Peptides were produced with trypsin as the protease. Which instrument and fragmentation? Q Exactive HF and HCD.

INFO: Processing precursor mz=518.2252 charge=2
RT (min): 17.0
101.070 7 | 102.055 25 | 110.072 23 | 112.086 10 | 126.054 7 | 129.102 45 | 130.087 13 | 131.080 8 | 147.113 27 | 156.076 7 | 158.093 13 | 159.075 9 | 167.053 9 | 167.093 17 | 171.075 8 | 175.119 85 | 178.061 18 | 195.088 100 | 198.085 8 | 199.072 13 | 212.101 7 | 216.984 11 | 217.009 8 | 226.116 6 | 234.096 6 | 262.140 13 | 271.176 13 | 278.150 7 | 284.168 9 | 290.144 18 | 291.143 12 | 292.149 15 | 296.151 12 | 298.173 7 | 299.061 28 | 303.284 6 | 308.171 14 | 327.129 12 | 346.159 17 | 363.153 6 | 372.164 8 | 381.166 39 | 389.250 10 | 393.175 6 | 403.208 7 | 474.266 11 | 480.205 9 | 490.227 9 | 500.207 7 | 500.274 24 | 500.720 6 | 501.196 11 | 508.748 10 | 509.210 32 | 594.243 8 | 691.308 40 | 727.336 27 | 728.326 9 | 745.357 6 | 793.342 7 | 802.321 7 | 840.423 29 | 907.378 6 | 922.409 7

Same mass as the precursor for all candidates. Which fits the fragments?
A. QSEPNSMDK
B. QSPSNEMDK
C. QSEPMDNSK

Answer: A

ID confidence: almost certain, 99%
Peak assignments: 101.070 -> a1+; 102.055 -> imm. E; 129.102 -> y1-H2O+; 130.087 -> y1-NH3+; 147.113 -> y1+; 198.085 -> b2-H2O+; 199.072 -> b2-NH3+; 262.140 -> y2+; 327.129 -> b3-H2O+; 346.159 -> y6++; 393.175 -> y3+; 480.205 -> y4+; 509.210 -> precursor-H2O++; 691.308 -> y6+; 907.378 -> y8+